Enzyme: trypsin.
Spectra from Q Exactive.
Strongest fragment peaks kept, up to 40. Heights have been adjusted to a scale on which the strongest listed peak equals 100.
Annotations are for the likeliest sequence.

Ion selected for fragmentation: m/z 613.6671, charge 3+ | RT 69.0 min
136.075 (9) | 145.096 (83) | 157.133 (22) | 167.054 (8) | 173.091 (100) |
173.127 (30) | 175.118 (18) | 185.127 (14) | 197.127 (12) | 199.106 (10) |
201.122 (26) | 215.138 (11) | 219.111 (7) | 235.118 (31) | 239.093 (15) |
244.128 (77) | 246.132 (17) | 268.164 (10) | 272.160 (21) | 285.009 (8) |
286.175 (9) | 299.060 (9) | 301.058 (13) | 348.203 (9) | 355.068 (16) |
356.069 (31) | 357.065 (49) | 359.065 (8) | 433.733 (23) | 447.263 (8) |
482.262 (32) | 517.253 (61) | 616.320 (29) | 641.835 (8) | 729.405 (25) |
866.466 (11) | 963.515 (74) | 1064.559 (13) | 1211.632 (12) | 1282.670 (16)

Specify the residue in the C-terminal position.
Arginine, R.

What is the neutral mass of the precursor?
It comes to 1837.979 Da, via (m/z − 1.00728) × 3.

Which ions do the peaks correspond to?
175.118 → y1
517.253 → y4
616.320 → y5
729.405 → y6
866.466 → y7
433.733 → y7++
963.515 → y8
482.262 → y8++
1064.559 → y9
1211.632 → y10
1282.670 → y11
641.835 → y11++
173.091 → b2
244.128 → b3
145.096 → a2
157.133 → int AI-CO
173.127 → int TV-CO
185.127 → int AI
197.127 → int VP
199.106 → int TP
201.122 → int TV
215.138 → int IT
219.111 → int AF
235.118 → int PH
268.164 → int AIT-H2O
272.160 → int TVA
286.175 → int AIT
348.203 → int PHL

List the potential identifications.
TAAITVAFTPHLVPMNR
Probability: 0.99

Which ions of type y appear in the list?
y1, y4, y5, y6, y7, y8, y9, y10 and y11.

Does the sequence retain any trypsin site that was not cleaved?
The peptide contains none.